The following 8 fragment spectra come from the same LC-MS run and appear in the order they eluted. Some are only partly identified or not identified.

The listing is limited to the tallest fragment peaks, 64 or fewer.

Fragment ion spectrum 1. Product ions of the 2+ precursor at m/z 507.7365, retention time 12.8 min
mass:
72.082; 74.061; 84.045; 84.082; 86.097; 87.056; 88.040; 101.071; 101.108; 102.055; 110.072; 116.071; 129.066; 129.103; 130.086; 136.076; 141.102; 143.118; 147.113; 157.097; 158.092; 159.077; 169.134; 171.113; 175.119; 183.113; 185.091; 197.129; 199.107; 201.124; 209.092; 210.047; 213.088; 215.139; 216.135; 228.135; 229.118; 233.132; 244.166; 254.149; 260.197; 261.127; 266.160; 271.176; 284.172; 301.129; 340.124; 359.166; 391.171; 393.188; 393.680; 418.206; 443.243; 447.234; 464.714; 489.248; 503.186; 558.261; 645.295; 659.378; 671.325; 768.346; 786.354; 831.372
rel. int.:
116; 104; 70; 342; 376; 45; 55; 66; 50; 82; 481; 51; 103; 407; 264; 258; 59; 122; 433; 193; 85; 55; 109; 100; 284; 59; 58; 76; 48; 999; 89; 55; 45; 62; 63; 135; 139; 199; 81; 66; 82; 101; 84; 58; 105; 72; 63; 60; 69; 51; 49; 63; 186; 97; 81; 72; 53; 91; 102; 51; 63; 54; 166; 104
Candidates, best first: {"DIDSHYHK": "98%"}
Chemical formula: C44H63N13O15; Theoretical neutral mass: 1013.4567 Da; Error: +1.8 ppm; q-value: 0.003; Protein: SAP domain-containing ribonucleoprotein (ccar-1, A0A0S4XR43); Residues: 1088-1095; Stretches of unproven order: D1-I2, S4-H5
Marked peaks: immonium K-NH3 84.08 | immonium L/I 86.10 | a1 88.04 | immonium K 101.11 | immonium H 110.07 | y1-H2O 129.10 | y1-NH3 130.09 | immonium Y 136.08 | y1 147.11 | a2 201.12 | b2 229.12 | y2-H2O 266.16 | y2 284.17 | internal HY 301.13 | internal DSH 340.12 | y6 2+ 393.68 | y3 447.23 | internal DSHY 503.19 | y5 671.33 | y6-H2O 768.35 | y6 786.35

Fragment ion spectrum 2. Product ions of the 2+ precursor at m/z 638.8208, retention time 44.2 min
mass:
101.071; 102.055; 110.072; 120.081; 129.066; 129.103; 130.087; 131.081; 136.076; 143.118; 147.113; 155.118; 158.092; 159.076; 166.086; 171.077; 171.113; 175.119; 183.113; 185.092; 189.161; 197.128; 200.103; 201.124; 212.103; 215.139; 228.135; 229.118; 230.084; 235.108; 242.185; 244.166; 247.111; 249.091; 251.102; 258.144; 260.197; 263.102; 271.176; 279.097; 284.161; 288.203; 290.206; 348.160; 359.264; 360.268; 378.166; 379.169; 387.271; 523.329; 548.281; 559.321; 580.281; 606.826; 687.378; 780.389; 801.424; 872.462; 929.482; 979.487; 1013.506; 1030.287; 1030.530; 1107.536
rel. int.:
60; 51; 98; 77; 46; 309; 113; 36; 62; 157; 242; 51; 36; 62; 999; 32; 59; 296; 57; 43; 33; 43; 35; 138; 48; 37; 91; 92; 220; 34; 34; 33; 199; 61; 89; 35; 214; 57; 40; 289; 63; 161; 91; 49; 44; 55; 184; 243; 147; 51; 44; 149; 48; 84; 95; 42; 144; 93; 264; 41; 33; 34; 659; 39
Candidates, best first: {"VM[Oxidation]TGANQGDVLR": "99%"}
Chemical formula: C51H89N17O19S; Theoretical neutral mass: 1275.6241 Da; Error: +2.3 ppm; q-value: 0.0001; Protein: Replication protein A C-terminal domain-containing protein (rpa-2, Q95Y97); Residues: 216-227; Stretches of unproven order: V1-M2, G8-D9
Marked peaks: immonium Q 101.07 | y1-NH3 158.09 | y1 175.12 | b2-CH4SO 183.11 | b2 247.11 | y2-NH3 271.18 | b3-CH4SO 284.16 | y2 288.20 | b3 348.16 | y3 387.27 | y5 559.32 | y11-H2O 2+ 580.28 | parent-CH4SO 2+ 606.83 | y6 687.38 | y7 801.42 | y8 872.46 | y9 929.48 | y10-NH3 1013.51 | y10 1030.53

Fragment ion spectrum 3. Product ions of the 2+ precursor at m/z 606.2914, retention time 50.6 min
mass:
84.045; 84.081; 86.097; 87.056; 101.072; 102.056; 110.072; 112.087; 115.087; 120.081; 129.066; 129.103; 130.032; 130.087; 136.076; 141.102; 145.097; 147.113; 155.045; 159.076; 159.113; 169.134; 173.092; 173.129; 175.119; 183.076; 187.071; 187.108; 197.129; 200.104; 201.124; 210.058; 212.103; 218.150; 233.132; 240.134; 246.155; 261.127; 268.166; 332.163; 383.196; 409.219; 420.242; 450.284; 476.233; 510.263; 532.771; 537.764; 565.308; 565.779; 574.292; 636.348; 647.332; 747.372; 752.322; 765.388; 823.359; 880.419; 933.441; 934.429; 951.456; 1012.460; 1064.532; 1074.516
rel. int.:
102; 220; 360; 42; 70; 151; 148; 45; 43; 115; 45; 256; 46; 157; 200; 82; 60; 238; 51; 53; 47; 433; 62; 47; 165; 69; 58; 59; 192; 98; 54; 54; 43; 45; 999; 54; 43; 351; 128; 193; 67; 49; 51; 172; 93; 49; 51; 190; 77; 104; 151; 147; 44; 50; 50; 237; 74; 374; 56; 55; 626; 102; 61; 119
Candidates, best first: {"M[Oxidation]LADEADRFK": "99%"}
Chemical formula: C51H82N14O18S; Theoretical neutral mass: 1210.5652 Da; Error: +2.5 ppm; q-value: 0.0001; Protein: Protein containing ALS2cr12 (ALS2CR12) signature (B0507.8, Q22882); Residues: 49-58; Stretches of unproven order: R8-F9
Marked peaks: immonium E-H2O 84.05 | immonium K-NH3 84.08 | immonium L/I 86.10 | immonium E 102.06 | immonium R-NH3 112.09 | immonium F 120.08 | y1-H2O 129.10 | y1-NH3 130.09 | y1 147.11 | internal AD-CO 159.08 | internal AD 187.07 | b2-CH4SO 197.13 | a2 233.13 | b2 261.13 | b3-CH4SO 268.17 | b3 332.16 | y6 2+ 383.20 | y3 450.28 | y8 2+ 476.23 | y9 2+ 532.77 | y4 565.31 | parent-CH4SO 2+ 574.29 | y5 636.35 | y6-H2O 747.37 | y6 765.39 | y7 880.42 | y8-H2O 933.44 | y8-NH3 934.43 | y8 951.46 | y9 1064.53

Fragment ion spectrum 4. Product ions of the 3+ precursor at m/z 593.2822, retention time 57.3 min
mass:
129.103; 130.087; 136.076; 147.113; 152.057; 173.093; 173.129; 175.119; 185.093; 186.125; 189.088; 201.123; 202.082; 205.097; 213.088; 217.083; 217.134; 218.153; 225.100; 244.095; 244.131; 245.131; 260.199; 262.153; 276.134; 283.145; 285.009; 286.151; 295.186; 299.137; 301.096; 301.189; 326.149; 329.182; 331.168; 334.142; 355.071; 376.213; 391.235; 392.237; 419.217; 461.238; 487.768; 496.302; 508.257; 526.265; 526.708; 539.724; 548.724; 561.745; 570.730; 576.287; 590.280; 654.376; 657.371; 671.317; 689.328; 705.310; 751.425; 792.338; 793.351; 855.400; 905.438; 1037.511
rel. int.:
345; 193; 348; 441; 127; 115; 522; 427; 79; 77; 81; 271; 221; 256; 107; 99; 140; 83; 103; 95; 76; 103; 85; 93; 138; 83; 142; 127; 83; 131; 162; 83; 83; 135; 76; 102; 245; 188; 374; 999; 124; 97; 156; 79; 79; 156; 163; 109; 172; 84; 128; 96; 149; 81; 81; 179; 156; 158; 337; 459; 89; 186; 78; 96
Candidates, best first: {"SISHTYPSLSDEDQAK": "99%"}
Chemical formula: C75H116N20O30; Theoretical neutral mass: 1776.8166 Da; Error: +4.6 ppm; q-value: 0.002; Protein: Calx-beta domain-containing protein (ncx-3, G5ECW0); Residues: 279-294; Stretches of unproven order: S1-I2, S3-T5, P7-S8, D13-Q14
Marked peaks: y1-H2O 129.10 | y1-NH3 130.09 | immonium Y 136.08 | y1 147.11 | a2 173.13 | b2 201.12 | y2 218.15 | internal SHT 326.15 | y3-NH3 329.18 | y4 461.24 | b5-H2O 508.26 | b5 526.27 | y5 590.28 | b6-H2O 671.32 | b6 689.33 | y6 705.31 | y7 792.34 | b8-H2O 855.40 | y8 905.44

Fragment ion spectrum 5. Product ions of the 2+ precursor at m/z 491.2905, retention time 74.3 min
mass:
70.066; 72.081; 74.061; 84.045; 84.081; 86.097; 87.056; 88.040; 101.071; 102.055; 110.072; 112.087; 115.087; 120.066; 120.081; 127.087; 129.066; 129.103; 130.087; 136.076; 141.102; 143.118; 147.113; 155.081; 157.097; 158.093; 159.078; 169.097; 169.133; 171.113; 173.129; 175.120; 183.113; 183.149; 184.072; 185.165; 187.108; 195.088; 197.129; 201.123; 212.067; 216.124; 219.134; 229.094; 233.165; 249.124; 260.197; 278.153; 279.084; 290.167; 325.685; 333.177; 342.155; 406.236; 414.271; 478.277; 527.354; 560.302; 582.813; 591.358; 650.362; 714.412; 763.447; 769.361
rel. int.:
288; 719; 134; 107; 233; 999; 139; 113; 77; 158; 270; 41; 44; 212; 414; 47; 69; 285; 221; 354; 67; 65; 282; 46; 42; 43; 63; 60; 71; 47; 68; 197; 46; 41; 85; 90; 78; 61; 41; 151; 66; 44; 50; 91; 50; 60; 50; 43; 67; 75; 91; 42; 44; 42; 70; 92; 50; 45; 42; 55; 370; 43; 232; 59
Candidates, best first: {"IGPNVSIGPK": "90%"}
Chemical formula: C44H76N12O13; Theoretical neutral mass: 980.5655 Da; Error: +1.0 ppm; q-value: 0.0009; Protein: Nucleotidyl transferase domain-containing protein (CELE_Y47D9A.1, Q9N4V3); Residues: 281-290; Stretches of unproven order: I1-G2, N4-S6, I7-P9
Marked peaks: immonium P 70.07 | immonium V 72.08 | immonium K-NH3 84.08 | immonium L/I 86.10 | immonium N 87.06 | y1-H2O 129.10 | y1-NH3 130.09 | a2 143.12 | y1 147.11 | b2 171.11 | y8 2+ 406.24 | y4 414.27 | y7 714.41

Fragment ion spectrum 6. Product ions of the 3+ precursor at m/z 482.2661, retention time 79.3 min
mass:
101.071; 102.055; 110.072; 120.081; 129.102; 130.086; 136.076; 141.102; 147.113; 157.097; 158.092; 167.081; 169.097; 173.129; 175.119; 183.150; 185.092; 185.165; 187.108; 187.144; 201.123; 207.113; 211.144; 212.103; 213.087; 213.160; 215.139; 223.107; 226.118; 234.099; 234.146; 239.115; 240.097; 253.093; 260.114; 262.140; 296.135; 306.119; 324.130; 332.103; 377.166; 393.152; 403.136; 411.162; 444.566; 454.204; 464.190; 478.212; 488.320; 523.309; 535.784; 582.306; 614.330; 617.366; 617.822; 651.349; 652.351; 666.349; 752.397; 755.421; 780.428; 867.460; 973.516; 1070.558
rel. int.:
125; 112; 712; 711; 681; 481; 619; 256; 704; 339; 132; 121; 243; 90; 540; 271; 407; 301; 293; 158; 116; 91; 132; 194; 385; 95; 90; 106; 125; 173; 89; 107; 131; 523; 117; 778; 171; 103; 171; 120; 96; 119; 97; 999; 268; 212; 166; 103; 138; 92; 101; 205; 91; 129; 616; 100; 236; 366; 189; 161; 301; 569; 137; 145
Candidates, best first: {"IPALRPYGVTDDK": "99%"}
Chemical formula: C65H105N17O20; Theoretical neutral mass: 1443.7722 Da; Error: +3.0 ppm; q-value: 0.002; Protein: NADH dehydrogenase [ubiquinone] 1 alpha subcomplex subunit 4 (CELE_Y11D7A.10, Q9U2R7); Residues: 52-64; Stretches of unproven order: L4-V9
Marked peaks: y1-H2O 129.10 | y1-NH3 130.09 | immonium Y 136.08 | y1 147.11 | a2 183.15 | b2 211.14 | y2 262.14 | y3 377.17 | y12 3+ 444.57 | y4 478.21 | y10 2+ 582.31 | y11 2+ 617.82 | y12 2+ 666.35

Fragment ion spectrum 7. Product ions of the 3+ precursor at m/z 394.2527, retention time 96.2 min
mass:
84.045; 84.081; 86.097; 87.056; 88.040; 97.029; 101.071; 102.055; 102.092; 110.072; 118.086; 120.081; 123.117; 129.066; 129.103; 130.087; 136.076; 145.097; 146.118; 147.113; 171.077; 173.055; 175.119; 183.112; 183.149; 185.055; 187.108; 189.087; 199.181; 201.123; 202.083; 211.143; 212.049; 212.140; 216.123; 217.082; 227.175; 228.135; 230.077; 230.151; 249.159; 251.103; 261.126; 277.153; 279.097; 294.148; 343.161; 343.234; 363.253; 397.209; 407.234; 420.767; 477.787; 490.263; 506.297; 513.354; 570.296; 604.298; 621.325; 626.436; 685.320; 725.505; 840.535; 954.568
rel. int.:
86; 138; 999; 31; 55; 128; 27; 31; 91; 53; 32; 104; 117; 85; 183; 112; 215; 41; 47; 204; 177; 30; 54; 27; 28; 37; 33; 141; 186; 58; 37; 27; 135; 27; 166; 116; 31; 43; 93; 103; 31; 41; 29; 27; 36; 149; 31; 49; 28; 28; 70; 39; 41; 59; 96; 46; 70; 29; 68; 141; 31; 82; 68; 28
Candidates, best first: {"LLNDVIRPLK": "99%"}
Chemical formula: C54H97N15O14; Theoretical neutral mass: 1179.7339 Da; Error: +2.0 ppm; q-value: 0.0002; Protein: Acetylcholine regulator unc-18 (unc-18, P34815); Residues: 11-20; Stretches of unproven order: R7-L9
Marked peaks: immonium K-NH3 84.08 | immonium L/I 86.10 | immonium N 87.06 | immonium D 88.04 | y1-H2O 129.10 | y1-NH3 130.09 | y1 147.11 | a2 199.18 | b2 227.18 | internal LND 343.16 | y6 2+ 363.25 | y7 2+ 420.77 | y8 2+ 477.79 | y4 513.35 | y5 626.44 | y6 725.51 | y7 840.54 | y8 954.57

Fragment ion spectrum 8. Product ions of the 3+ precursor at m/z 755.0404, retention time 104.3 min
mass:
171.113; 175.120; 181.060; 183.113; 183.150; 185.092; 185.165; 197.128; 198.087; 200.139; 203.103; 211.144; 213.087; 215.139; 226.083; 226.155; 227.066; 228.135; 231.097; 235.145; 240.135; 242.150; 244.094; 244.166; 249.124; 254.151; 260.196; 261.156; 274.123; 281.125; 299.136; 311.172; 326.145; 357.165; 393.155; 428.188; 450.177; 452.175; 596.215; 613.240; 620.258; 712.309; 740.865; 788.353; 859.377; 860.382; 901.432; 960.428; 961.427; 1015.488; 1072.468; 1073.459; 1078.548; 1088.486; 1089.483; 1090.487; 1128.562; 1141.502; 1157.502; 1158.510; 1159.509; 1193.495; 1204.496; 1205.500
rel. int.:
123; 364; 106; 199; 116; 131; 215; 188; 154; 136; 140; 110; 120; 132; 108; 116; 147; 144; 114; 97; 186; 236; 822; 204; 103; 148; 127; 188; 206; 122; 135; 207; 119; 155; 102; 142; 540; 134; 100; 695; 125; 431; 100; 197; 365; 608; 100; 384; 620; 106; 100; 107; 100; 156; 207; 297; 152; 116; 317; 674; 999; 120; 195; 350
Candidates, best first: {"DQITTTEVNM[Oxidation]SHIVNFGVNK": "60%", "anything else": "40%"}
Marked peaks: b2-H2O 226.08 | b2-NH3 227.07 | b2 244.09 | y2 261.16

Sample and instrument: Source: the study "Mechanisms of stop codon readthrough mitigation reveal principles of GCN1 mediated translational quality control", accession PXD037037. Species listed for the study: Caenorhabditis elegans and Homo sapiens. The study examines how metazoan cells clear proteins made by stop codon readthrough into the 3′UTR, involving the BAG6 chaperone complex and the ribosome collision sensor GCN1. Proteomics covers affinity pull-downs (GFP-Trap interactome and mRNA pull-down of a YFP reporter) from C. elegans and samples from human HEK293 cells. Digestion of the proteins employed trypsin. Spectra from Q Exactive HF, fragmentation method HCD.